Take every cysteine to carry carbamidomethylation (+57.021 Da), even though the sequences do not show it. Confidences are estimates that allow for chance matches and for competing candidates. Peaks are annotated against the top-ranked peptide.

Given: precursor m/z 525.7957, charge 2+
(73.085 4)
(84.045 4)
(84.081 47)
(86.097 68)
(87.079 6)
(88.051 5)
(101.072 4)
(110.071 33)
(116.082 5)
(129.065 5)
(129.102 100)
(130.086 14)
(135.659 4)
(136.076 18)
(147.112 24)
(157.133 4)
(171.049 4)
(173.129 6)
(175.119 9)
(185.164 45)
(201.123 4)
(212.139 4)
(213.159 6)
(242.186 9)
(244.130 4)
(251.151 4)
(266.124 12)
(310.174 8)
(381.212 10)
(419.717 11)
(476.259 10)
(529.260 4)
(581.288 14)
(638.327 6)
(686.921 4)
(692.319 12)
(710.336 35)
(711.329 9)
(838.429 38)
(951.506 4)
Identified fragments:
y1	147.112
y2	310.174
y3	381.212
y5	581.288
y6	710.336
y7	838.429
y7²⁺	419.717
y8	951.506
y8²⁺	476.259
b2	213.159
y1-H2O	129.102
y1-NH3	130.086
y6-H2O	692.319
a2	185.164
internal LK	242.186
imm. E-H2O	84.045
imm. K-NH3	84.081
imm. L/I	86.097
imm. Y	136.076
Best match: VLKEAEAYK
Estimated probability: 99%
Chemical formula: C48H79N11O15
Intensity explained: 77%
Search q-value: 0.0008
Source protein: Pyruvate:ferredoxin oxidoreductase (nifJ, E6MEU9)
Location: 1062-1070
Neutral mass: 1049.577 Da
Order not fixed by the main ion series: A5-E6

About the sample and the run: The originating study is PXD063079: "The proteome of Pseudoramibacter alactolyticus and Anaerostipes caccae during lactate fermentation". Species in the dataset: Anaerostipes caccae and Pseudoramibacter alactolyticus. Conditions of this sample: material: cells; time: mid-exponential phase. The peptides come from proteins digested with trypsin. MS2 spectra: HCD, acquired on Q Exactive.